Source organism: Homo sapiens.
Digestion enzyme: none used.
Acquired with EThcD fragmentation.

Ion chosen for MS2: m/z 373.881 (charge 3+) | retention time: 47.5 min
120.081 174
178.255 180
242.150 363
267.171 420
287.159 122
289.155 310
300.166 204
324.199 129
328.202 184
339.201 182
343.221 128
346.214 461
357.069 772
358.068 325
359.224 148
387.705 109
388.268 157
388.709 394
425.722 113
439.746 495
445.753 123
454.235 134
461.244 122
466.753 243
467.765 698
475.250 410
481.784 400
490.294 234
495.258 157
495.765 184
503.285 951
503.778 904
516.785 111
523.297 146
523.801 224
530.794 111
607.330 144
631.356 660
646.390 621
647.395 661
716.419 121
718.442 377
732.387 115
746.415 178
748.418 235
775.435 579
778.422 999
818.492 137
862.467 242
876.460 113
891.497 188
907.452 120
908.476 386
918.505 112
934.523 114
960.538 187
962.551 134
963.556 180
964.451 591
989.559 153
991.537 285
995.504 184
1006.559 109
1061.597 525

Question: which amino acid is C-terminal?
That is leucine or isoleucine (L/I).

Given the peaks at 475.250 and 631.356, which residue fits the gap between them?
It works out to 156.106, which fits arginine (R) (residue mass 156.101).

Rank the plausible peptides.
IQSERFRAL 99%

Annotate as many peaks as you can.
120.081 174 imm F
178.255 180 ?
242.150 363 b2
267.171 420 ?
287.159 122 ?
289.155 310 ?
300.166 204 ?
324.199 129 ?
328.202 184 ?
339.201 182 ?
343.221 128 z3
346.214 461 c3
357.069 772 ?
358.068 325 ?
359.224 148 ?
387.705 109 ?
388.268 157 ?
388.709 394 ?
425.722 113 ?
439.746 495 y7^2
445.753 123 ?
454.235 134 ?
461.244 122 ?
466.753 243 ?
467.765 698 c7^2
475.250 410 c4
481.784 400 ?
490.294 234 z4
495.258 157 y8-17^2
495.765 184 z8^2
503.285 951 c8^2
503.778 904 y8^2
516.785 111 ?
523.297 146 ?
523.801 224 ?
530.794 111 ?
607.330 144 ?
631.356 660 c5
646.390 621 z5
647.395 661 z5+1
716.419 121 ?
718.442 377 ?
732.387 115 ?
746.415 178 ?
748.418 235 ?
775.435 579 z6
778.422 999 c6
818.492 137 ?
862.467 242 z7
876.460 113 ?
891.497 188 ?
907.452 120 ?
908.476 386 ?
918.505 112 ?
934.523 114 c7
960.538 187 ?
962.551 134 ?
963.556 180 ?
964.451 591 ?
989.559 153 ?
991.537 285 z8+1
995.504 184 ?
1006.559 109 y8
1061.597 525 ?

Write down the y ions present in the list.
y7 and y8.

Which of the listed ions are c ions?
c3, c4, c5, c6, c7 and c8.

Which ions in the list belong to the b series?
b2.

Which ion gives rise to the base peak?
The m/z 778.422 peak is c6, meaning the first 6 residues (IQSERF), charge 1+.